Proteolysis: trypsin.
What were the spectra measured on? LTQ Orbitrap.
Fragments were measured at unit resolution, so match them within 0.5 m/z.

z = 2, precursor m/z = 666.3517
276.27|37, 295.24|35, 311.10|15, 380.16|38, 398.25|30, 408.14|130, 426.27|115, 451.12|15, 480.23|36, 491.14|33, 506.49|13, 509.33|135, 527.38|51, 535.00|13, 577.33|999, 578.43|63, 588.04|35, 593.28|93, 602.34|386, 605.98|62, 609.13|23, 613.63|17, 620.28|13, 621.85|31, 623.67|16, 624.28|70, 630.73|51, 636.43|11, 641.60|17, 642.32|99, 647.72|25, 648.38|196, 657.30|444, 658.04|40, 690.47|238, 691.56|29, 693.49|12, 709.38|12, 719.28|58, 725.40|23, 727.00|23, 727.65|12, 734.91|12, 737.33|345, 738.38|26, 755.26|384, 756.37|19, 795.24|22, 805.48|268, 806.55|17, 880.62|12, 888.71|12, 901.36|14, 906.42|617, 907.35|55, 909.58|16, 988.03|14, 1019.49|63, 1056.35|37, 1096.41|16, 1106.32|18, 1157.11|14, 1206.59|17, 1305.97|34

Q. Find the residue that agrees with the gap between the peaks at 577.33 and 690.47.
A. The step is 113.14; leucine or isoleucine (L/I) has residue mass 113.08 and matches it.

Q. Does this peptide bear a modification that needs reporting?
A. No, none to report.

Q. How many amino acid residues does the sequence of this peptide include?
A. 13 residues long.

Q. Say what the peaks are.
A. {"y2+ +TR": 276.27, "y4+ +GF": 480.23, "y5+ +P": 577.33, "y6+ +I": 690.47, "y7+ +D": 805.48, "y8+ +T": 906.42, "y9+ +L": 1019.49, "y11++ +PS": 602.34, "b5+": 426.27, "b6+ +T": 527.38, "b7+ +D": 642.32, "b8+ +I": 755.26, "y11-H2O++": 593.28, "y12-H2O++": 621.85, "b4-H2O+": 295.24, "b5-H2O+": 408.14, "b6-H2O+": 509.33, "b7-H2O+": 624.28, "b8-H2O+": 737.33, "a5+": 398.25, "precursor-H2O++": 657.30, "y5+ 13C": 578.43, "y6+ 13C": 691.56, "b8-H2O+ 13C": 738.38, "b8+ 13C": 756.37, "y7+ 13C": 806.55, "y8+ 13C": 907.35}

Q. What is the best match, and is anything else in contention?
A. AGPSLTDIPGFTR
Estimated probability: 99%
Runners-up: none close